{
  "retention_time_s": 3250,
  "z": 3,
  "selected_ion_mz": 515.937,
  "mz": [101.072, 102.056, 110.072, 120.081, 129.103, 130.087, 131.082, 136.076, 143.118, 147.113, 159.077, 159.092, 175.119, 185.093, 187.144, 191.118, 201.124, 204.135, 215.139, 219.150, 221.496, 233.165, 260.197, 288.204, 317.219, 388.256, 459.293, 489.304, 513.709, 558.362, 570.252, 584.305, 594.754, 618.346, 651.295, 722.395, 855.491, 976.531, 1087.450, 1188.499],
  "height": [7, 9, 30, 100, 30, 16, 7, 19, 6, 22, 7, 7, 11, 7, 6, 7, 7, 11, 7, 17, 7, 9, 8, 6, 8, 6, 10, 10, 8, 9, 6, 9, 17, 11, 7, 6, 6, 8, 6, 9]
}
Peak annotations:
147.11  y1 +K
204.14  y2 +G
317.22  y3 +L
388.26  y4 +A
489.30  y5 +T
618.35  y6 +E
976.53  y10
129.10  y1-H2O
130.09  y1-NH3
191.12  a2
131.08  int. GT-CO
159.08  int. GT
187.14  int. TL-CO
215.14  int. TL
102.06  immonium E
110.07  immonium H
120.08  immonium F
Putative IDs: {"FAN[Deamidated]HVSGTLETALGK": "95%"}
Calculated mass: 1544.7835 Da
Share of listed intensity explained: 59%
Bond coverage: 7 of 14
From protein: Gasdermin-E (GSDME, O60443)
Residues: 84-98
Species: Homo sapiens
Stretches of unproven order: F1-V5, S6-L9

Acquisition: This sample is of Homo sapiens origin. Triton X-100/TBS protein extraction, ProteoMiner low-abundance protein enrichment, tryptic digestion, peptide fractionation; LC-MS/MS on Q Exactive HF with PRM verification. The peptides result from digestion with trypsin. Note that fragmentation was by HCD.